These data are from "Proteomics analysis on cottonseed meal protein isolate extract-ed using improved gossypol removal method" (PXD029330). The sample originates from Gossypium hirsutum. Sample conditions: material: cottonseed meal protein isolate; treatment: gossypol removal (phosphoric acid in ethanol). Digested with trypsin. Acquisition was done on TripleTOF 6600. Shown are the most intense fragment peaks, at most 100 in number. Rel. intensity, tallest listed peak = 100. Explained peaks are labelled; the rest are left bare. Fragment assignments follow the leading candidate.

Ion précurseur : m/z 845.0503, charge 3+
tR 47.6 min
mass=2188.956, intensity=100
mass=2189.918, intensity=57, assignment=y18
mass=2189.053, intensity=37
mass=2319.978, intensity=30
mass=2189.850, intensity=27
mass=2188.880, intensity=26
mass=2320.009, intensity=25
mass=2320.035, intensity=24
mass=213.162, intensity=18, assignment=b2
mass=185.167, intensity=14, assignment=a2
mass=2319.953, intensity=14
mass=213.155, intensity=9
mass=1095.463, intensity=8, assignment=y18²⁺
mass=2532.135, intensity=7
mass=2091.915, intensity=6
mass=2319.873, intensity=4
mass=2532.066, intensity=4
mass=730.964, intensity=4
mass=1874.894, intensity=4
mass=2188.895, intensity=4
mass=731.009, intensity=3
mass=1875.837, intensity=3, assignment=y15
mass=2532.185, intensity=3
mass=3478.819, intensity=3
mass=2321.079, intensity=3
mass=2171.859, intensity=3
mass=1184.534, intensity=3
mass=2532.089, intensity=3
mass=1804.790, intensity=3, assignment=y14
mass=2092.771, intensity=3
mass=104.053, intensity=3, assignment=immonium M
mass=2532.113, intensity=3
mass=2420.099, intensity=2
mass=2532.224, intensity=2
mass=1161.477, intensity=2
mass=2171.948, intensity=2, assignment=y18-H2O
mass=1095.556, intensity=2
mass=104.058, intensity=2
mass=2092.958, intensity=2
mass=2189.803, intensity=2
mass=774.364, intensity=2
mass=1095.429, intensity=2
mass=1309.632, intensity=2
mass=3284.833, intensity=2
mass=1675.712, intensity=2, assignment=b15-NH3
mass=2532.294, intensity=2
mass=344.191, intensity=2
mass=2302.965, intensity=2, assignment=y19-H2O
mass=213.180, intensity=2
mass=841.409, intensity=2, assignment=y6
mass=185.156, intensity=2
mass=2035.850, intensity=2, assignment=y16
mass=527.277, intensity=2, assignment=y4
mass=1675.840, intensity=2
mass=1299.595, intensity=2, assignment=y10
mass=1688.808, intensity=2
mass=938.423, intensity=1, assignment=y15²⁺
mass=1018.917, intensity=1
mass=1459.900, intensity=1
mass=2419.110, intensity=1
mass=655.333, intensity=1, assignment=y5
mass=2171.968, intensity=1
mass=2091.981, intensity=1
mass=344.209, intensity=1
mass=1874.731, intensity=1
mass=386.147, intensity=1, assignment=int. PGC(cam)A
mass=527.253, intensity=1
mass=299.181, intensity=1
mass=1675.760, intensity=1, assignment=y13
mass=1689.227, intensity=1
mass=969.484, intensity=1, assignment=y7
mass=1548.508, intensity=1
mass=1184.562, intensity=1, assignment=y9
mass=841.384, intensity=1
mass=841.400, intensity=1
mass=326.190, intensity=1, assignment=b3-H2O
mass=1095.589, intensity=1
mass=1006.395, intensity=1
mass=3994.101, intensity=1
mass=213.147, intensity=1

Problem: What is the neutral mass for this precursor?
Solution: 2532.129 Da, calculated as (m/z − 1.00728) × 3.

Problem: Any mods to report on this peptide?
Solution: Yes, it bears carbamidomethylation on C6.

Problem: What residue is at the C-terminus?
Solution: R (arginine).

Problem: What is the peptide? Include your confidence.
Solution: IVMPGC(cam)AETFQDSQQWQHQSR
Confidence in the match: 99%

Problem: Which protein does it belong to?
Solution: Legumin A (LEGA, P09802), residues 105 to 125 (shared; other genes: 1).

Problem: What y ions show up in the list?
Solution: y4, y5, y6, y7, y9, y10, y13, y14, y15, y16 and y18.